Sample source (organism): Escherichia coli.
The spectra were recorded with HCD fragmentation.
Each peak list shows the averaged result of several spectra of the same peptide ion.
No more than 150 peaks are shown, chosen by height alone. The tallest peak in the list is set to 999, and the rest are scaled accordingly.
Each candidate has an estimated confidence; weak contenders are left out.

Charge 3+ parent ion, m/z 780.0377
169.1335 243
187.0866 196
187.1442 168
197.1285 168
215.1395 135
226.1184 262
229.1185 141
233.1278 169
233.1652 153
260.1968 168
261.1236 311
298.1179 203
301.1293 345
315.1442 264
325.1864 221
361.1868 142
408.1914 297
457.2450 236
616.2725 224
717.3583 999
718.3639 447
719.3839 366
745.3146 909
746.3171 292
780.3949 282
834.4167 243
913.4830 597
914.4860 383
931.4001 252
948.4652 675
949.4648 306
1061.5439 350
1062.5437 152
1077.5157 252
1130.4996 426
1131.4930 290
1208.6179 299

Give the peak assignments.
229.12 VE internal
260.20 y2+
301.13 b2+
315.14 WQ internal
616.27 b5+
719.38 y7+
745.31 b6+
746.32 b6+ isotope
834.42 y8+
931.40 b7+
948.47 y9+
949.46 y9+ isotope
1061.54 y10+
1062.54 y10+ isotope
1130.50 b9+
1131.49 b9+ isotope
1208.62 y11+

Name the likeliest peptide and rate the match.
HYSVEEWQAFINN[Deamidated]SSADVLK, probability 95%